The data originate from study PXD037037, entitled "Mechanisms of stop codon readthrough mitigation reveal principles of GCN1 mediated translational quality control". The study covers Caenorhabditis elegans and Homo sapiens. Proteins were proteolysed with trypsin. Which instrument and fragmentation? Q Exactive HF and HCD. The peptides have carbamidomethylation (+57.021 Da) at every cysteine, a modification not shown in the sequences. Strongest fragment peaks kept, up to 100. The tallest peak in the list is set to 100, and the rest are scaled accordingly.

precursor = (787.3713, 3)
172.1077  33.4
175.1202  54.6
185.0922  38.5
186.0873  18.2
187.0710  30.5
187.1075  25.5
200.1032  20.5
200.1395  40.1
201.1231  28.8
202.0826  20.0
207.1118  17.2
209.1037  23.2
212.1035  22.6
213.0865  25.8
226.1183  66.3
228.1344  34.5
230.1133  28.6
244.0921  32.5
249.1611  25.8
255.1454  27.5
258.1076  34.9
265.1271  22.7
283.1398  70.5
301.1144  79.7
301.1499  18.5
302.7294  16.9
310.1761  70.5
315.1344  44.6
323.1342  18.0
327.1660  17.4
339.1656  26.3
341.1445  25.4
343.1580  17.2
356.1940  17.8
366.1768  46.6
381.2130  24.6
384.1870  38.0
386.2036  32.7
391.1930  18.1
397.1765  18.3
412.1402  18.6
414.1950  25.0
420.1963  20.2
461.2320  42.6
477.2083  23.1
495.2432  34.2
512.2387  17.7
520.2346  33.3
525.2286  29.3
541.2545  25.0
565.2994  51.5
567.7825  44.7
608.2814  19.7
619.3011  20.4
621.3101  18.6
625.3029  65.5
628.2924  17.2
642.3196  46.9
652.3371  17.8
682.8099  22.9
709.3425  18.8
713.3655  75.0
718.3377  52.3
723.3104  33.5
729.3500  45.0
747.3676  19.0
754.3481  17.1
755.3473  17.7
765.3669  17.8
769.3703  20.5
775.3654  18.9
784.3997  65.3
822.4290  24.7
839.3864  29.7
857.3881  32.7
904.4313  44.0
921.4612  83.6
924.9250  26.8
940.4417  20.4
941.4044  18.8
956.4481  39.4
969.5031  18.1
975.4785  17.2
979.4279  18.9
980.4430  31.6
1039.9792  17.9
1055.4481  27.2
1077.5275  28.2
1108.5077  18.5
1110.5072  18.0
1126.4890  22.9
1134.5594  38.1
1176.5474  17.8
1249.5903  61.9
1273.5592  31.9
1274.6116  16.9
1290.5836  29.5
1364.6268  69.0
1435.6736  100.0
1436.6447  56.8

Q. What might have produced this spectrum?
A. GPQTQGENIADN[Deamidated]GGVHAAFNAYK
Confidence in the match: near certain

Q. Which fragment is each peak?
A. a3 (255.1454), b3-H2O (265.1271), b3 (283.1398), int GEN (301.1144), y2 (310.1761), int PQT (327.1660), a4 (356.1940), b4-H2O (366.1768), y3 (381.2130), b4 (384.1870), int GENI (414.1950), y8 2+ (461.2320), b5 (512.2387), y11 2+ (567.7825), y12 2+ (625.3029), y5 (642.3196), y13 2+ (682.8099), y14-H2O 2+ (709.3425), y6 (713.3655), y14 2+ (718.3377), y7 (784.3997), y8-NH3 (904.4313), y8 (921.4612), y18 2+ (924.9250), y19-NH3 2+ (980.4430), y10 (1077.5275), y11 (1134.5594), y12 (1249.5903), y13 (1364.6268), y14 (1435.6736)